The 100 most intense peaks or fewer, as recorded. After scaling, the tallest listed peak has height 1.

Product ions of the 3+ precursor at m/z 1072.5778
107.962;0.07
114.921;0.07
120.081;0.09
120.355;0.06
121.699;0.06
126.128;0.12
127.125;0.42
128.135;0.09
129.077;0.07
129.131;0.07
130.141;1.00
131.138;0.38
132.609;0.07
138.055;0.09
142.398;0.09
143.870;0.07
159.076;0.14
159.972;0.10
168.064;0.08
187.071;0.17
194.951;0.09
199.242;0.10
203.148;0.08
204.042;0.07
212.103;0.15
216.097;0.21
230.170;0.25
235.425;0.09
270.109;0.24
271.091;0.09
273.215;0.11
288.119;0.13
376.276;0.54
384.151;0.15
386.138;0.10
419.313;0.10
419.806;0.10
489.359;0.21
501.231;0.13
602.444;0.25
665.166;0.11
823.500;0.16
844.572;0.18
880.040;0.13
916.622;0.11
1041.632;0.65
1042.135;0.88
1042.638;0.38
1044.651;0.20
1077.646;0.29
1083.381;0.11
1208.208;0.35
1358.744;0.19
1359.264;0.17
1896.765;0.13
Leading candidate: DATNVGDEGGFAPNILENK[+229.1629]EALELLK[+229.1629] (0.90)
Chemical formula: C136[13C]8H233N33[15N]2O47
Calculated monoisotopic mass: 3214.7127 Da
Share of listed intensity explained: 67%
Cleavages seen: 9 of 25
Protein match: phosphopyruvate hydratase (ENO1, A0ABI8AHC4)
Location: 203-228
Labelled peaks: 376.276 y1 | 489.359 y2 | 602.444 y3 | 844.572 y5 | 1044.651 y7 | 1041.632 y14++ | 187.071 b2 | 288.119 b3 | 501.231 b5 | 270.109 b3-H2O | 384.151 b4-H2O | 159.076 a2 | 212.103 internal PN | 216.097 internal TN | 120.081 immonium F | 230.170 whole tag | 126.128 reporter | 127.125 reporter | 128.135 reporter | 129.131 reporter | 130.141 reporter | 131.138 reporter | 1042.135 y14++ 13C | 1042.638 y14++ 13C2

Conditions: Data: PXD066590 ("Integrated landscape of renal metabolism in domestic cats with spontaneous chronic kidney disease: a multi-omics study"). Sample: Felis catus. The sample: material: kidney medulla. Digestion: trypsin. Instrument: Orbitrap Fusion Lumos.